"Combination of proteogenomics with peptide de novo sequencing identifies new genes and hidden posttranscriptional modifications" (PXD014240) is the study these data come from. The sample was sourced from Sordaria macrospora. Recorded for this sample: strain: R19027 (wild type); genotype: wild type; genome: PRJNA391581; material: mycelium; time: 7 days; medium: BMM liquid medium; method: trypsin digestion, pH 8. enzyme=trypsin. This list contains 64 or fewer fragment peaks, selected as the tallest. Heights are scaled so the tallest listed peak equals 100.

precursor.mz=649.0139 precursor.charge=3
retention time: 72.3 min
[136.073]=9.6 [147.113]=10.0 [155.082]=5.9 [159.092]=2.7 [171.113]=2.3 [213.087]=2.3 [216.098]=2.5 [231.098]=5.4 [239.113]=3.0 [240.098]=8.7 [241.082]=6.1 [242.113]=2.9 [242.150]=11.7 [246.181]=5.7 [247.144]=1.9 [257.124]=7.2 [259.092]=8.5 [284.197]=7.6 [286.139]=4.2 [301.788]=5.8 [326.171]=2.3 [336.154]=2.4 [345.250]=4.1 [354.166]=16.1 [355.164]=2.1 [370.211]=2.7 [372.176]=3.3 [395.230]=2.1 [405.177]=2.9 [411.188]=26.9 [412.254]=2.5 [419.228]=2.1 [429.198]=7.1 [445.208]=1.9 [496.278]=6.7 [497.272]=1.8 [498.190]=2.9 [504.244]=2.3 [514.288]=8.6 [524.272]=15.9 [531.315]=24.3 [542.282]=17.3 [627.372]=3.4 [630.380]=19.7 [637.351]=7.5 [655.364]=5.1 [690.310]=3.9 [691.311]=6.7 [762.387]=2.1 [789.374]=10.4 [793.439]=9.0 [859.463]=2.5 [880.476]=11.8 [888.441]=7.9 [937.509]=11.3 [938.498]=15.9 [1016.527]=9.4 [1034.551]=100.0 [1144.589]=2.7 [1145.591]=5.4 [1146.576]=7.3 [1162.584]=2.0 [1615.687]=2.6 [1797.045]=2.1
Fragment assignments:
ion	m/z
y1 +K	147.11
y2 +V	246.18
y3 +V	345.25
y5 +GE	531.32
y6 +V	630.38
y7 +Y	793.44
y8 +S	880.48
y10 +PG	1034.55
b2 +EE	259.09
b3 +L	372.18
b4 +G	429.20
b5 +L	542.28
b6 +L	655.36
y5-NH3	514.29
y11-H2O	1144.59
y11-NH3	1145.59
b2-H2O	241.08
b3-H2O	354.17
b4-H2O	411.19
b5-H2O	524.27
b6-H2O	637.35
a2	231.10
a6	627.37
internal-PG	155.08
internal-LG	171.11
internal-PGS	242.11
internal-LQ	242.15
internal-QQ	257.12
internal-LGL	284.20
internal-VGE	286.14
internal-LQQ	370.21
internal-PGSY	405.18
internal-GLLQ	412.25
internal-PGSYV	504.24
imm(Y)	136.07
Peptide matches:
1) EELGLLQQPGSYVGEVVK - almost certain, 99%
Theoretical neutral mass: 1944.0204 Da
Precursor error: -0.3 ppm
Explained intensity: 74%
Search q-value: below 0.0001
Protein: 26S proteasome regulatory subunit 8 homolog (SMACR_04125, A0A8S8ZHT0)
Organism: Sordaria macrospora
Order not shown by the fragments: P9-G10, G14-E15